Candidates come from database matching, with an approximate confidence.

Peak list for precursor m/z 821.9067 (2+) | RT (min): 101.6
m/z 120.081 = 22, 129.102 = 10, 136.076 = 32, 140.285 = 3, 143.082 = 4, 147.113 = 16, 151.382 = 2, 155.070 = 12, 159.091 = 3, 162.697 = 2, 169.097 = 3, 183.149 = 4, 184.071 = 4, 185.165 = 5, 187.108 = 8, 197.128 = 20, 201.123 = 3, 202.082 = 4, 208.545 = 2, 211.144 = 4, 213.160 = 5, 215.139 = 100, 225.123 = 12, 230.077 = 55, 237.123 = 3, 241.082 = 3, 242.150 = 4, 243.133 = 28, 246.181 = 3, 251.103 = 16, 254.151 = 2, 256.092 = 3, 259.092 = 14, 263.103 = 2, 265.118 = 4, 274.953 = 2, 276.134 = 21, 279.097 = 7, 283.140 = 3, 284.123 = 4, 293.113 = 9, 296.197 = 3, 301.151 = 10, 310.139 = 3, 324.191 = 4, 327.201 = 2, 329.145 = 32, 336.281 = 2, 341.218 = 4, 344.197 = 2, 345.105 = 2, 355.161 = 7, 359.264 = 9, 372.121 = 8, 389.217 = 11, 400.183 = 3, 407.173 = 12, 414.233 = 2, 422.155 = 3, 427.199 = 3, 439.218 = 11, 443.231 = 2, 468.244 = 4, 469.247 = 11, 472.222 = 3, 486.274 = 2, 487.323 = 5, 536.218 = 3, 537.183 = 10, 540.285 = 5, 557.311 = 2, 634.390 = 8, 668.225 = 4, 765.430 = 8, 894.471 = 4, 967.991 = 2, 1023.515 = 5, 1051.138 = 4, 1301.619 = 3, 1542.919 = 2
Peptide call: EIVDYEEMFQLVK
Chance of being right: 99%
Could also be: nothing close
Modifications: none
Elemental formula: C75H115N15O24S
Precursor mass error: +1.7 ppm
Explained intensity: 47%
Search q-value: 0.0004
Protein match: Thiosulfate sulfurtransferase TUM1 (TUM1, Q08686)
Location: 161-173
Protein's organism: Saccharomyces cerevisiae
Measured neutral mass: 1641.799 Da
Fragment ions:
m/z 120.081: imm F
m/z 129.102: y1-H2O
m/z 136.076: imm Y
m/z 147.113: y1
m/z 215.139: a2
m/z 225.123: b2-H2O
m/z 243.133: b2
m/z 246.181: y2
m/z 324.191: b3-H2O
m/z 341.218: int QLV
m/z 359.264: y3
m/z 389.217: int FQL
m/z 407.173: int MFQ
m/z 422.155: int YEE
m/z 439.218: b4-H2O
m/z 487.323: y4
m/z 536.218: int EMFQ
m/z 537.183: int DYEE
m/z 634.390: y5
m/z 765.430: y6
m/z 894.471: y7
m/z 1023.515: y8

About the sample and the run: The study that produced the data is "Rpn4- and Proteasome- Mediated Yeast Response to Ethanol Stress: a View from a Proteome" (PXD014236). Organism of origin: Saccharomyces cerevisiae. The sample: medium: YPD. Enzymatic digestion was performed using trypsin. Instrument = Q Exactive HF.